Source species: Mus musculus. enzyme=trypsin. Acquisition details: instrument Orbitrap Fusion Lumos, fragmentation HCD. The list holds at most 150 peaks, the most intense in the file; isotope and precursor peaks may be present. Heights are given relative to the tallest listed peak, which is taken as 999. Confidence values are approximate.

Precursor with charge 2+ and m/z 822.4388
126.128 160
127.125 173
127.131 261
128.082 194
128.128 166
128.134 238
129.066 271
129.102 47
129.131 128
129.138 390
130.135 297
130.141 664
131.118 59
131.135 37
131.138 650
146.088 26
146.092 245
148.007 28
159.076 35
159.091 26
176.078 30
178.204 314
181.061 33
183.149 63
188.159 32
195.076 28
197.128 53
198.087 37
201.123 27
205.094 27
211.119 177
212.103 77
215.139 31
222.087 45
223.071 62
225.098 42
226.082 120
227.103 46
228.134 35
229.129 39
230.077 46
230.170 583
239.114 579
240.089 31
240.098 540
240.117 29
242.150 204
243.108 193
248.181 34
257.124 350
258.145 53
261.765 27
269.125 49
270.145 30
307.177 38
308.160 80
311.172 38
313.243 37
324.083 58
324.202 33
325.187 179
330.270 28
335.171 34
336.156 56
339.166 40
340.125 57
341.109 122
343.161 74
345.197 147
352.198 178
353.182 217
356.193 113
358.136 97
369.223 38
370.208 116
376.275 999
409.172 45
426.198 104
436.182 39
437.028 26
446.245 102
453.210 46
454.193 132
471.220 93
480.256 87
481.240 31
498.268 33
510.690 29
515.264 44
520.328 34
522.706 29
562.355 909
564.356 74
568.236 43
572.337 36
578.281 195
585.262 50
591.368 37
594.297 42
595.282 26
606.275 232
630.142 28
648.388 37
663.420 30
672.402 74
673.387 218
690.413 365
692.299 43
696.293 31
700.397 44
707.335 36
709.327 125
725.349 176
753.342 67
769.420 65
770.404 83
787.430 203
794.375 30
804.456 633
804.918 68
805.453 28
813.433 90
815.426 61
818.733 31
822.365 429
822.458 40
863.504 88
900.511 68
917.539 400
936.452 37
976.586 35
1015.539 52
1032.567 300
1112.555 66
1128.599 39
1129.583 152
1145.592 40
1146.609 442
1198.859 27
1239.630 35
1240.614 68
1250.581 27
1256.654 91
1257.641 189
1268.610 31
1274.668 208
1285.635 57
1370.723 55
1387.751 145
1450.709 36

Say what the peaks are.
376.28: y1, 562.36: y2, 690.41: y3, 804.46: y4, 917.54: y5, 1032.57: y6, 1146.61: y7, 1274.67: y8, 1387.75: y9, 257.12: b2, 370.21: b3, 498.27: b4, 1268.61: b10, 672.40: y3-18, 673.39: y3-17, 787.43: y4-17, 900.51: y5-17, 1015.54: y6-17, 1128.60: y7-18, 1129.58: y7-17, 1256.65: y8-18, 1257.64: y8-17, 1370.72: y9-17, 239.11: b2-18, 240.10: b2-17, 352.20: b3-18, 353.18: b3-17, 480.26: b4-18, 481.24: b4-17, 594.30: b5-18, 595.28: b5-17, 709.33: b6-18, 936.45: b8-18, 1250.58: b10-18, 229.13: a2, 1240.61: a10, 813.43: precursor-18^2+, 228.13: int(LN), 230.08: int(ND), 242.15: int(QI), 243.11: int(QN), 343.16: int(NDL), 356.19: int(IQN), 358.14: int(QND), 471.22: int(IQND), 159.09: imm W, 230.17: cleaved tag, 126.13: reporter, 127.13: reporter, 127.13: reporter, 128.13: reporter, 128.13: reporter, 129.13: reporter, 129.14: reporter, 130.14: reporter, 130.14: reporter, 131.14: reporter, 131.14: reporter, 240.12: b2-18 M+1, 805.45: y4 M+1

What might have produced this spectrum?
QQIQNDLNQWK(+229.16)
Estimated confidence: 0.99
Close rivals: none

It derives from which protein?
Desmoplakin (Dsp, E9Q557), residues 1870 to 1880.

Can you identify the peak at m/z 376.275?
The peak at m/z 376.275 belongs to y1, i.e. the last residue (K), charge 1+.

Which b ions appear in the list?
b2, b3, b4 and b10.

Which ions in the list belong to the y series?
y1, y2, y3, y4, y5, y6, y7, y8 and y9.